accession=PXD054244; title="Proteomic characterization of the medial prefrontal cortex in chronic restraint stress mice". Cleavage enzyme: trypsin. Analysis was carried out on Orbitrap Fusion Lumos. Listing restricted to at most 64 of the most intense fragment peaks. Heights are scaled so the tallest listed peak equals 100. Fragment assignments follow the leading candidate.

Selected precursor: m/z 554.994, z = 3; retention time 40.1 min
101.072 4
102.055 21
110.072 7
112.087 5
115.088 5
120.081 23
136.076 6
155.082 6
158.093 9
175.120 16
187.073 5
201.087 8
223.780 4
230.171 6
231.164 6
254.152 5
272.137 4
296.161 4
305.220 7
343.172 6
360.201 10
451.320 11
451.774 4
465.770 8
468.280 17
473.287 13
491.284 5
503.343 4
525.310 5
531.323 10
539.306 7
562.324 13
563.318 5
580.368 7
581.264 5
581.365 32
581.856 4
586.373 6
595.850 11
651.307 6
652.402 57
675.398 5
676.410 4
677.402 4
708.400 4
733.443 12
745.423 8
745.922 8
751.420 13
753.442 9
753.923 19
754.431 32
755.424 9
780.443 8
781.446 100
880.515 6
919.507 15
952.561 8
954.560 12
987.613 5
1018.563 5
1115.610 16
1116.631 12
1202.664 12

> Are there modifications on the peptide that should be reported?
Yes. To report: a TMTpro tag on the N-terminus.

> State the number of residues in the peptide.
It has 13 residues.

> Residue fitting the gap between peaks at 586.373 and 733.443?
Difference 147.070, in line with phenylalanine (F) (residue mass 147.068).

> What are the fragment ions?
{"175.120": "y1 +R", "360.201": "y4 +AGG", "473.287": "y5 +L", "586.373": "y6 +L", "733.443": "y7 +F", "919.507": "y9 +GE", "1018.563": "y10 +V", "1115.610": "y11 +P", "1202.664": "y12 +S", "231.164": "b1(2+) +[TMTpro]-R", "465.770": "b6(2+)", "539.306": "b7(2+) +F", "595.850": "b8(2+) +L", "652.402": "b9(2+) +L", "158.093": "y1-NH3", "272.137": "y3-NH3", "343.172": "y4-NH3", "531.323": "b2-NH3", "254.152": "internal-PVG", "102.055": "Imm-E", "112.087": "Imm-R-NH3", "120.081": "Imm-F"}

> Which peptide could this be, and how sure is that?
[TMTpro]-RSPVGEFLLAGGR [0.99]

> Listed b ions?
b1, b6, b7, b8 and b9.

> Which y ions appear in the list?
y1, y4, y5, y6, y7, y9, y10, y11 and y12.